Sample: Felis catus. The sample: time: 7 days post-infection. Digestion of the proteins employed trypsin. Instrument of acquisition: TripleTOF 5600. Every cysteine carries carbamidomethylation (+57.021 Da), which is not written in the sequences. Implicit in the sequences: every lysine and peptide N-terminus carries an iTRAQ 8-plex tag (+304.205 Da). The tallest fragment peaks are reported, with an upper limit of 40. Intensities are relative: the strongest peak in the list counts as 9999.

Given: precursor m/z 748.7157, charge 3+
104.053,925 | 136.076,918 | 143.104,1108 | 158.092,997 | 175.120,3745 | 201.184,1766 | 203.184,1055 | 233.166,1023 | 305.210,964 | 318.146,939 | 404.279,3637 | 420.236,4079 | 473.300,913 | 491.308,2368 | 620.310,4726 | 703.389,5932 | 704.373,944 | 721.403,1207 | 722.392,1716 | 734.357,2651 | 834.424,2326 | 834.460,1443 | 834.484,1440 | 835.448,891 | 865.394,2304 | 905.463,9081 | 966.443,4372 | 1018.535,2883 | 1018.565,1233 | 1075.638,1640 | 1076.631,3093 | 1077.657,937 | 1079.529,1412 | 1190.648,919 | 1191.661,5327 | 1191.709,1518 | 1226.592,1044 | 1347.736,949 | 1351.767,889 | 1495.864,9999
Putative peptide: VSPDMAIFITMNPGYAGR - 99%
Precursor error: -5.9 ppm; Share of listed intensity explained: 53%; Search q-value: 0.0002; Source protein: AAA+ ATPase domain-containing protein (DYNC1H1, A0ABI7XU61); Observed mass: 2243.125 Da; Residues whose order the peaks leave open: P3-D4, P13-G17
Assignments:
imm M 104.05
imm Y 136.08
y1-NH3 158.09
y1 175.12
cleaved tag 305.21
internal PGY 318.15
b1 404.28
b2-H2O 473.30
b2 491.31
y6 620.31
b4 703.39
y7 734.36
b5 834.42
y8 865.39
b6 905.46
y9 966.44
b7 1018.57
y10 1079.53
y11 1226.59